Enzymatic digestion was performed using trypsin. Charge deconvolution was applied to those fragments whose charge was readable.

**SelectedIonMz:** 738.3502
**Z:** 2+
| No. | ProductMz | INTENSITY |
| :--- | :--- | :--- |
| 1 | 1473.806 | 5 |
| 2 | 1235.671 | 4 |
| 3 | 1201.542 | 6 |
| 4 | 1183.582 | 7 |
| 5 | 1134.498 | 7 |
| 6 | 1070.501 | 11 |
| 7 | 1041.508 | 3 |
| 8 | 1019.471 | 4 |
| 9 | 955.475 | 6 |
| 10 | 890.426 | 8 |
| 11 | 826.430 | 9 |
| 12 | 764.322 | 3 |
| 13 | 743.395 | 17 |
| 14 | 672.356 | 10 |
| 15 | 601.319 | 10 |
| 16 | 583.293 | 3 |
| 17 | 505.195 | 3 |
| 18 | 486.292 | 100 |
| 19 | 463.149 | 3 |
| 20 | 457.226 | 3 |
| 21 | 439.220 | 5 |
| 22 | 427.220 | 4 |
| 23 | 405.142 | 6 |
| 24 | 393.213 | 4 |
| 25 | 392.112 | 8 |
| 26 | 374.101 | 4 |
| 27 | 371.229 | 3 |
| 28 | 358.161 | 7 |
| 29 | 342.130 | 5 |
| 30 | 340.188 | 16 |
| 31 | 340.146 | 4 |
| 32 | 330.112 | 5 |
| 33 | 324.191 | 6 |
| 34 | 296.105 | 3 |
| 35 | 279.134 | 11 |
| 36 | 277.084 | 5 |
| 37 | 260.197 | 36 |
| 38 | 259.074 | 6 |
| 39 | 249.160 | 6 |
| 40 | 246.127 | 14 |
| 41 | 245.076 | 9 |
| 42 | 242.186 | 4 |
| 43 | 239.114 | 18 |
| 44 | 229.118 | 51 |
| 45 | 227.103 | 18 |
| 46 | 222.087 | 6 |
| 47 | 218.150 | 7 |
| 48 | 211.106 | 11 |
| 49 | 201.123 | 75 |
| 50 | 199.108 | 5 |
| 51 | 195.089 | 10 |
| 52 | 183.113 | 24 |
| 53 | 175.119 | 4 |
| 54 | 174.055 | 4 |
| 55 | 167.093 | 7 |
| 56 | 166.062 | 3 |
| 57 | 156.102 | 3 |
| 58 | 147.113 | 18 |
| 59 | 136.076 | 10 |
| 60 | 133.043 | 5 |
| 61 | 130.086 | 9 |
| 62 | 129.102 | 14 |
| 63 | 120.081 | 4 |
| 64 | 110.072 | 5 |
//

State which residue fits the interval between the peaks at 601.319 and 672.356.
The gap comes to 71.037. The residue that fits is alanine (A), residue mass 71.037.

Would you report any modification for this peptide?
Yes, modified as follows: oxidation on M6.

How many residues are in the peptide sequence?
It has 13 residues.

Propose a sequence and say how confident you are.
1. EVLDEM(+15.99)AADPELK	almost certain

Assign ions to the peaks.
147.113 is y_1, 260.197 is y_2, 486.292 is y_4, 601.319 is y_5, 672.356 is y_6, 743.395 is y_7, 890.426 is y_8, 1019.471 is y_9, 1134.498 is y_10, 229.118 is b_2, 457.226 is b_4, 129.102 is y_1-H2O, 130.086 is y_1-NH3, 242.186 is y_2-H2O, 371.229 is y_3-H2O, 826.430 is y_8-CH4SO, 955.475 is y_9-CH4SO, 1070.501 is y_10-CH4SO, 1183.582 is y_11-CH4SO, 211.106 is b_2-H2O, 324.191 is b_3-H2O, 439.220 is b_4-H2O, 201.123 is a_2, 199.108 is internal PE-CO, 227.103 is internal PE, 245.076 is internal DE, 259.074 is internal EM(+15.99)-H2O, 277.084 is internal EM(+15.99), 340.188 is internal PEL, 342.130 is internal DPE, 358.161 is internal LDE, 374.101 is internal DEM(+15.99)-H2O, 392.112 is internal DEM(+15.99), 405.142 is internal M(+15.99)AAD, 463.149 is internal DEM(+15.99)A, 505.195 is internal LDEM(+15.99)

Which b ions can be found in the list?
b2 and b4.